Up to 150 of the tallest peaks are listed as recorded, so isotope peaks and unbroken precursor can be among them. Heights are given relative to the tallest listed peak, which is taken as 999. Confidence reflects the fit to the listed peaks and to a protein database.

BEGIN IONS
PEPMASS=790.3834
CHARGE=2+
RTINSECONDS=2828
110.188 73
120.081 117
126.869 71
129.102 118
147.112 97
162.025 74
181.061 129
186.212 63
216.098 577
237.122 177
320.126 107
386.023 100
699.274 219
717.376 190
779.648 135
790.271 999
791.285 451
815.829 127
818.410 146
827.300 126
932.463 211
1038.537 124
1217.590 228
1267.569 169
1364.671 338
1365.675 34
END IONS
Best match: SQFGDLNTAEQIEK [0.90]
Chemical formula: C67H106N18O26
Theoretical neutral mass: 1578.7526 Da
Matched intensity: 42%
Bond coverage: 6 of 13
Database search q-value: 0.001
Protein match: Uncharacterized protein (GSPATT00031325001, A0BRC7)
Protein's organism: Paramecium tetraurelia
Peaks accounted for:
| m/z | ion |
|---|---|
| 216.098 | b2 |
| 1364.671 | y12 |
| 1217.590 | y11 |
| 932.463 | y8 |
| 717.376 | y6 |
| 818.410 | y7 |
| 129.102 | y1-18 |
| 120.081 | imm(F) |
| 320.126 | internal FGD |
| 147.112 | y1 |
| 1365.675 | y12 iso1 |

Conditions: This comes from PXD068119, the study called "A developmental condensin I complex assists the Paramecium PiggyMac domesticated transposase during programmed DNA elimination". The specimen is from Paramecium tetraurelia. The proteins were cleaved with trypsin. MS instrument: timsTOF Pro 2.